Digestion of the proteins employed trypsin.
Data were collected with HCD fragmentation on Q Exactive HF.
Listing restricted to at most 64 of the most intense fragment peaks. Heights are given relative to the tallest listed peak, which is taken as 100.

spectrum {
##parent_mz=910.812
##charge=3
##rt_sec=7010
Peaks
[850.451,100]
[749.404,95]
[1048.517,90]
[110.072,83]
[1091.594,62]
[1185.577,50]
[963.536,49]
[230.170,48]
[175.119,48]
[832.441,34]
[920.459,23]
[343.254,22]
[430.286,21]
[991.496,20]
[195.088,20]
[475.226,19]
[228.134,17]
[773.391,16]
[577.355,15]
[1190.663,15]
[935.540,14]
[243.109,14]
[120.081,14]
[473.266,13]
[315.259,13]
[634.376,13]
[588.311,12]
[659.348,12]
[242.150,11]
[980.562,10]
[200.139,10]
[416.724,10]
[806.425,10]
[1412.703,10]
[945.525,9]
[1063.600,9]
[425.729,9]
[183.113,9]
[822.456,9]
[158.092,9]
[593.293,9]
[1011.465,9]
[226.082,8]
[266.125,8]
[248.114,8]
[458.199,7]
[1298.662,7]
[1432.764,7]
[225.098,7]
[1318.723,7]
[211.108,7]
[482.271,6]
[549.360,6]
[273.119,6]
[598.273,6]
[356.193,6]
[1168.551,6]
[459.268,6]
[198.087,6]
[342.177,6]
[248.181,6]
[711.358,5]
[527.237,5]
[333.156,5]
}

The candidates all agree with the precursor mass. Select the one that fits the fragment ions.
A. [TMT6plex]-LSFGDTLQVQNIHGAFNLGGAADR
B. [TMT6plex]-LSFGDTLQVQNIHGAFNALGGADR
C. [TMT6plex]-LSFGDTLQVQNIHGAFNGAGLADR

Option B: [TMT6plex]-LSFGDTLQVQNIHGAFNALGGADR.

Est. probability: 99%
Fragment assignments:
y1	175.119
y5	475.226
y6	588.311
y7	659.348
y8	773.391
y9	920.459
y10	991.496
y11	1048.517
y12	1185.577
y12++	593.293
y13	1298.662
y14	1412.703
b1	343.254
b2	430.286
b3	577.355
b4	634.376
b5	749.404
b6	850.451
b7	963.536
b8	1091.594
b9	1190.663
b10	1318.723
b11	1432.764
y1-NH3	158.092
y2-NH3	273.119
y5-NH3	458.199
y12-NH3	1168.551
b6-H2O	832.441
b7-H2O	945.525
a1	315.259
a3	549.360
a6	822.456
a7	935.540
a8	1063.600
HG internal	195.088
QV-CO internal	200.139
QV internal	228.134
LQ internal	242.150
QN internal	243.109
HGA internal	266.125
AFN internal	333.156
VQN internal	342.177
QVQ internal	356.193
immonium H	110.072
immonium F	120.081
tag ion	230.170